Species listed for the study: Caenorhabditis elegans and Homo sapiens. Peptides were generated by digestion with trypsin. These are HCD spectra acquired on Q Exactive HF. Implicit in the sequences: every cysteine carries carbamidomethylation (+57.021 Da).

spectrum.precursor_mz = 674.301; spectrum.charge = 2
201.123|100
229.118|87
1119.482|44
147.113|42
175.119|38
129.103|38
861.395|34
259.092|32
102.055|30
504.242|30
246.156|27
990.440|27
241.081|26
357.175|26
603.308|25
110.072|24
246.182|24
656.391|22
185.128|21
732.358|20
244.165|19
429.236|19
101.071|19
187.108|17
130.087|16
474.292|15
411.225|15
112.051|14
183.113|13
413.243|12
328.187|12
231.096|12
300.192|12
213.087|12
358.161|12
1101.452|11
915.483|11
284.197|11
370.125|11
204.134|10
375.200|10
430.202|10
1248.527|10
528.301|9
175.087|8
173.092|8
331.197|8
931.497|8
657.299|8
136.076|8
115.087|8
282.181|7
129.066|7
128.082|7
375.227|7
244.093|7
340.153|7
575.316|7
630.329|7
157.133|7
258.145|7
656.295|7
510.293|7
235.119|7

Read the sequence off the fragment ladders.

In neutral form, the 2+ precursor at m/z 674.301 has a mass of 1346.587 Da.

Start at 19.018 (water plus a proton) and follow the y series from the C-terminus:
y1 175.119: +156.101 = R
y2 246.156: +71.037 = A
y3 375.200: +129.044 = E
y4 504.242: +129.042 = E
y5 603.308: +99.066 = V
y6 732.358: +129.050 = E
y7 861.395: +129.037 = E
y8 990.440: +129.045 = E
y9 1119.482: +129.042 = E
y10 1248.527: +129.045 = E
From the final y ion to the whole peptide (MH+): 99.07 = V

The b series goes from the N-terminus, and its starting value is a proton (1.007):
b2 229.118: +228.111 = possibly D + L/I, or E + V, or M + P (order not shown)
b3 358.161: +129.043 = E

The matching sequence is VEEEEEVEEAR, which has a calculated mass of 1346.584 Da.

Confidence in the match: confident
Labelled peaks: immonium E 102.055; y1 175.119; a2 201.123; b2 229.118; internal-EE-CO 231.096; internal-EE-H2O 241.081; y2 246.156; internal-EE 259.092; b3-H2O 340.153; b3 358.161; y3 375.200; y4 504.242; y5 603.308; y6 732.358; y7 861.395; y8 990.440; y9 1119.482; y10 1248.527